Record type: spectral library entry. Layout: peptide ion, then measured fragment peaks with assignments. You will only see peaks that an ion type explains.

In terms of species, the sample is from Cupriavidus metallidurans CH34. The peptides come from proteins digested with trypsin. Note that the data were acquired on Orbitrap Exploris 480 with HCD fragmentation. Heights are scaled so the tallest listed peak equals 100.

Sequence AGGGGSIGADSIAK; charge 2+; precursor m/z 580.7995
129.0659 -> 25 = b2, 129.1021 -> 20 = y1-H2O, 130.0864 -> 10 = y1-NH3,
147.1126 -> 24 = y1, 186.0871 -> 11 = b3, 201.1234 -> 10 = y2-NH3,
218.1499 -> 23 = y2, 229.0929 -> 10 = GGGG internal, 369.1502 -> 13 = b6-H2O,
418.2690 -> 12 = y4, 604.3255 -> 14 = y6, 661.3500 -> 100 = y7,
774.4366 -> 29 = y8, 861.4656 -> 15 = y9, 918.4883 -> 15 = y10
Reliability: confident

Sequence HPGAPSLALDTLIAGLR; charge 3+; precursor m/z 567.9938
157.1332 -> 12 = LA-CO internal, 158.0934 -> 10 = y1-NH3, 175.1181 -> 36 = y1,
185.1284 -> 18 = LA internal, 199.0712 -> 9 = DT-H2O internal, 217.0825 -> 9 = DT internal,
226.1190 -> 9 = PGA internal, 235.1190 -> 36 = b2, 242.1497 -> 11 = IAG internal,
321.6685 -> 9 = b7-H2O²⁺, 328.1942 -> 10 = y3-NH3, 345.2231 -> 32 = y3,
363.1784 -> 11 = b4, 366.1944 -> 13 = b8²⁺, 399.2348 -> 10 = y4-NH3,
416.2610 -> 63 = y4, 529.2526 -> 14 = b6-H2O, 529.3453 -> 100 = y5,
547.2644 -> 29 = b6, 632.3491 -> 9 = a7, 660.3469 -> 36 = b7,
713.3703 -> 15 = b8-H2O, 731.3806 -> 81 = b8, 743.4756 -> 40 = y7,
840.5005 -> 28 = y8-H2O, 844.4613 -> 14 = b9, 858.5030 -> 57 = y8,
959.4792 -> 10 = b10, 971.5792 -> 15 = y9, 1042.5433 -> 11 = b11-H2O,
1060.5422 -> 10 = b11
Reliability: confident

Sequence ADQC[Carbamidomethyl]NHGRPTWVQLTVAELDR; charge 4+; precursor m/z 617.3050
171.1129 -> 15 = VA internal, 173.0920 -> 18 = AE-CO internal, 173.1283 -> 32 = TV-CO internal,
175.1191 -> 76 = y1, 183.1137 -> 15 = TV-H2O internal, 197.1279 -> 21 = LT-H2O internal,
201.0873 -> 24 = AE internal, 201.1239 -> 30 = TV internal, 215.1392 -> 19 = LT internal,
273.1189 -> 15 = y2-NH3, 403.2311 -> 26 = y3, 532.2711 -> 37 = y4,
569.2464 -> 15 = b10²⁺, 603.3090 -> 100 = y5, 662.2912 -> 36 = b11²⁺,
702.3813 -> 54 = y6, 711.8246 -> 40 = b12²⁺, 775.8457 -> 44 = b13²⁺,
776.3505 -> 50 = b13²⁺ iso1, 803.4253 -> 35 = y7, 916.5021 -> 15 = y8
Reliability: confident

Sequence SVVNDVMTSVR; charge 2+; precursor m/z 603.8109
159.1126 -> 100 = a2, 175.1190 -> 28 = y1, 187.1074 -> 63 = b2,
462.2679 -> 11 = y4, 593.3069 -> 22 = y5, 692.3757 -> 34 = y6,
807.4025 -> 24 = y7, 921.4465 -> 64 = y8, 1003.4841 -> 15 = y9-NH3,
1020.5117 -> 31 = y9
Reliability: confident